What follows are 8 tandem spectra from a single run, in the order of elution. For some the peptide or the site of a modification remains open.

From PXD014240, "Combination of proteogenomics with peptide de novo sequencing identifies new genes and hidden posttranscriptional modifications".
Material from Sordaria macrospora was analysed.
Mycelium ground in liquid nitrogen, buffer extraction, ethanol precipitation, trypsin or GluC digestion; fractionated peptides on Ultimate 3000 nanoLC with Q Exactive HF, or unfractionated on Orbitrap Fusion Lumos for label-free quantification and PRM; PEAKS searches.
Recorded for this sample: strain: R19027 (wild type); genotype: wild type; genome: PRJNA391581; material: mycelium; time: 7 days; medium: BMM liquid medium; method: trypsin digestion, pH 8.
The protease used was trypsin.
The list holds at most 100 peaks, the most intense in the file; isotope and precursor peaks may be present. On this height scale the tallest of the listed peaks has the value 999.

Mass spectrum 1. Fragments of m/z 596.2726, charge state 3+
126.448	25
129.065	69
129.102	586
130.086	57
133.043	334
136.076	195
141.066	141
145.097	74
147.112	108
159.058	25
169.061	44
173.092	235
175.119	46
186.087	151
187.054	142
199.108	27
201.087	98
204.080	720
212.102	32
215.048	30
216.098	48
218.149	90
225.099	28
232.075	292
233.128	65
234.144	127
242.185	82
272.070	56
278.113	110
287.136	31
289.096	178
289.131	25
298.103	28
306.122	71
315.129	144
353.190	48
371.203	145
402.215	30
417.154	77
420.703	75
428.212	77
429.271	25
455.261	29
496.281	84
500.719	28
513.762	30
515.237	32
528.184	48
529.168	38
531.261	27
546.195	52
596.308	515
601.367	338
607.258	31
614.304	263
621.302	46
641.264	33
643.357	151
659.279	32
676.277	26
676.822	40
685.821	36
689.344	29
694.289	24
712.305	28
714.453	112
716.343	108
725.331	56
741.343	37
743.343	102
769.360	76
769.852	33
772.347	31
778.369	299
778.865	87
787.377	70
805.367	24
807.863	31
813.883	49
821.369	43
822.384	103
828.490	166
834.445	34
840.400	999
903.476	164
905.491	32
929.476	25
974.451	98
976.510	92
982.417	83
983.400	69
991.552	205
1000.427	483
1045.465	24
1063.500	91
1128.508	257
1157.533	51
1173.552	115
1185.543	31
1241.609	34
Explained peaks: 129.102 y1-H2O, 130.086 y1-NH3, 133.043 Imm-C(cam), 147.112 y1, 173.092 a2, 201.087 b2, 234.144 y2, 287.136 a4, 315.129 b4, 528.184 b6-H2O, 546.195 b6, 621.302 y11 2+, 676.277 b13 2+, 1241.609 y11
Ranking:
#1 EAGGC(cam)AAWFGSKETTSK [0.35]
#2 another sequence or form [0.65]

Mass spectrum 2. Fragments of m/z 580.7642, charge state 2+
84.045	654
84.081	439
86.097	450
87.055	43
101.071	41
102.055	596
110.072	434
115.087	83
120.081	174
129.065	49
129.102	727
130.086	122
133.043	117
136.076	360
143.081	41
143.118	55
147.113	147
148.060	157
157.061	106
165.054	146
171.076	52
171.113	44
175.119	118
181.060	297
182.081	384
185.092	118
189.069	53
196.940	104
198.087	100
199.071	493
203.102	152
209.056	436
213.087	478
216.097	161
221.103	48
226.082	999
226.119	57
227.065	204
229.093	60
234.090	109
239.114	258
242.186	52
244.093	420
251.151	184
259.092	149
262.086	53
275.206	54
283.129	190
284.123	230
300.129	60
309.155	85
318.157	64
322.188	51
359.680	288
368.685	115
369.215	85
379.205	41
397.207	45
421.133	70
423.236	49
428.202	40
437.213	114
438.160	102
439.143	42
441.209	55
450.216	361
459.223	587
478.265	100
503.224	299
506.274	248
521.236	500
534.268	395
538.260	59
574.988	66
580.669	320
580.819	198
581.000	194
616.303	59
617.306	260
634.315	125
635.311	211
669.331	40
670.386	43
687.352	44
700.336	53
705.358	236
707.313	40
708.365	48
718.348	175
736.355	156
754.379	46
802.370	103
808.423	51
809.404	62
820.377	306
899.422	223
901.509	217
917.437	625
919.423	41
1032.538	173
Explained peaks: none
Ranking: no peptide assigned

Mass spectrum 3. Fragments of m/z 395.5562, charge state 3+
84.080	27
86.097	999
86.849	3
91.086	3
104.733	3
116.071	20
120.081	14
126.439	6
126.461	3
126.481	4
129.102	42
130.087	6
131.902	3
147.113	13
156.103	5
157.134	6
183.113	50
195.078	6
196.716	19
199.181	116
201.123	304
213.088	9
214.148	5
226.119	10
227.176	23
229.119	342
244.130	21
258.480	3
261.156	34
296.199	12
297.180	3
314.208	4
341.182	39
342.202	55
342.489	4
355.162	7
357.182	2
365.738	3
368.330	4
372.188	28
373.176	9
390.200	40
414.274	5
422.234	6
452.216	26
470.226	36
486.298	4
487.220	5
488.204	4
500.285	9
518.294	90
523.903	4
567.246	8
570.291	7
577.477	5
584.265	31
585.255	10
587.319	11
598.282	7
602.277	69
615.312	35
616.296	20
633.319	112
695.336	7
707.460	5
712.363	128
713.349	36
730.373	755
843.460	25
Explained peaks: 84.080 Imm-K-NH3, 86.097 Imm-L/I, 129.102 y1-H2O, 130.087 y1-NH3, 147.113 y1, 244.130 y5 2+, 261.156 y3, 372.188 y4-H2O, 373.176 y4-NH3, 390.200 y4, 470.226 y5-NH3
Ranking:
#1 WLVLQGPEGGK with an M+1 precursor [0.25]
#2 another sequence or form [0.75]

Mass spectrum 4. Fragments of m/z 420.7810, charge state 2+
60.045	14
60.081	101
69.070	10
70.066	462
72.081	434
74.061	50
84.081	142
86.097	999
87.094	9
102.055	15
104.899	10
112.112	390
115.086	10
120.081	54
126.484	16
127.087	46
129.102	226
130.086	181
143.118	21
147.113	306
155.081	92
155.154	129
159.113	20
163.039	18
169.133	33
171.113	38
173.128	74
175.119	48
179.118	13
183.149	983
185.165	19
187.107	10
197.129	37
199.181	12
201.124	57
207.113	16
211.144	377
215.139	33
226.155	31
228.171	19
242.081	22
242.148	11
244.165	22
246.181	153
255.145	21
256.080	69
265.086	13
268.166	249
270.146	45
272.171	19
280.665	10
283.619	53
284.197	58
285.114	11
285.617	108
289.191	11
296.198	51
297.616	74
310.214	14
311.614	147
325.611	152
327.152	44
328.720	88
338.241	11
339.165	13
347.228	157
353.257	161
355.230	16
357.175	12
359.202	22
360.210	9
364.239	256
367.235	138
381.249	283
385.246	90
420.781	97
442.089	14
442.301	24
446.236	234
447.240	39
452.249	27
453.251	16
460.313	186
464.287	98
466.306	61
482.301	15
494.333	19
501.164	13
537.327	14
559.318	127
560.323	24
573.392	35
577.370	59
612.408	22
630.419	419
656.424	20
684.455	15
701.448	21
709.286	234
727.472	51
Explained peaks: 70.066 Imm-P, 72.081 Imm-V, 74.061 Imm-T, 84.081 Imm-K-NH3, 86.097 Imm-L/I, 129.102 y1-H2O, 130.086 y1-NH3, 147.113 y1, 228.171 y2-H2O, 246.181 y2, 284.197 b3, 310.214 internal-IVP, 328.720 y6 2+, 353.257 a4, 381.249 b4, 420.781 prec 2+, 442.301 y4-H2O, 460.313 y4, 464.287 b5-H2O, 482.301 b5, 577.370 b6-H2O
Ranking:
#1 AIVPTLVK [0.80]
#2 another sequence or form [0.20]

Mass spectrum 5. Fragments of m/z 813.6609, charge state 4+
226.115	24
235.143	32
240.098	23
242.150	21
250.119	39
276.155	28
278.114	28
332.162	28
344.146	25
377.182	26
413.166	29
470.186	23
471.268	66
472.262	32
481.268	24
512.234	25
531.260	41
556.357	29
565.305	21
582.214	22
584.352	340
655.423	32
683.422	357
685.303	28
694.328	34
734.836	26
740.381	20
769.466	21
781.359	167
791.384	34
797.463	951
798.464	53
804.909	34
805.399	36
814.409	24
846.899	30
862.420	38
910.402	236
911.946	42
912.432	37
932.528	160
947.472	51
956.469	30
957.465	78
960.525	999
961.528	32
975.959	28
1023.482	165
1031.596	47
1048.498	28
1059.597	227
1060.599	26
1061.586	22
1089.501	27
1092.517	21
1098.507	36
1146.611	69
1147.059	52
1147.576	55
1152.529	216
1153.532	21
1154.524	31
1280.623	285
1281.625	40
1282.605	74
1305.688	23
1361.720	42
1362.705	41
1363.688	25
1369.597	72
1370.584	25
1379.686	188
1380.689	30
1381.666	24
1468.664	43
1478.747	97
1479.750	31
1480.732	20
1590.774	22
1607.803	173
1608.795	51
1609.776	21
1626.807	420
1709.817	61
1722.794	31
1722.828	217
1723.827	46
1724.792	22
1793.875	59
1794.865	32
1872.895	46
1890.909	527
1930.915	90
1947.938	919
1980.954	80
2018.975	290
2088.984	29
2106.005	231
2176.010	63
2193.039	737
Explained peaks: none
Ranking: unidentified

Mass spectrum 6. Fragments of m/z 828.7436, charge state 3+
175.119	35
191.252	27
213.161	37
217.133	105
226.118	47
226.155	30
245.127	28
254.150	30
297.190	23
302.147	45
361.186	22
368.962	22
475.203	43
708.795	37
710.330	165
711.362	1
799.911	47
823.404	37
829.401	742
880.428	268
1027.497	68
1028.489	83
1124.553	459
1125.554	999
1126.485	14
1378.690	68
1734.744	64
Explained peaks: none
Ranking: none found

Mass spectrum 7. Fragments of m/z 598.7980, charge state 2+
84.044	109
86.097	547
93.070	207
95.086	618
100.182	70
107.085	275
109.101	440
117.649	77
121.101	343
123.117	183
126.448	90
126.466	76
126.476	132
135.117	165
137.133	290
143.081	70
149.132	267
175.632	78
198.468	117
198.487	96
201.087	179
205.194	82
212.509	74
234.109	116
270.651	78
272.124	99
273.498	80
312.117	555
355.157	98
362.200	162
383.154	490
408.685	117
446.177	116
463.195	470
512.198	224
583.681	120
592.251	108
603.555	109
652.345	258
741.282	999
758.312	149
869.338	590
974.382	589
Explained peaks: none
Ranking: no confident match

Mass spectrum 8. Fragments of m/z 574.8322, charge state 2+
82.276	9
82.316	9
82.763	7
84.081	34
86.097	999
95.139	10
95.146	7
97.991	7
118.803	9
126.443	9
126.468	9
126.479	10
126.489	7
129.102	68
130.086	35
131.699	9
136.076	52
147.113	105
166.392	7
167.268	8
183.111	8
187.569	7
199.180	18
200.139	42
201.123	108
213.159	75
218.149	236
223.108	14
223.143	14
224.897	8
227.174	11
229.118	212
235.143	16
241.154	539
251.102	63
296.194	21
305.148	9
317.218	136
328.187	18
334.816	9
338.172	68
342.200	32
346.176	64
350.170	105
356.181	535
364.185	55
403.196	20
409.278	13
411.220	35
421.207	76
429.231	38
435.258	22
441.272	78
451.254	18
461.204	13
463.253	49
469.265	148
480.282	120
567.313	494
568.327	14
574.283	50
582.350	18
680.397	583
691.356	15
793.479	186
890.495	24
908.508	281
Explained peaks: none
Ranking: unassigned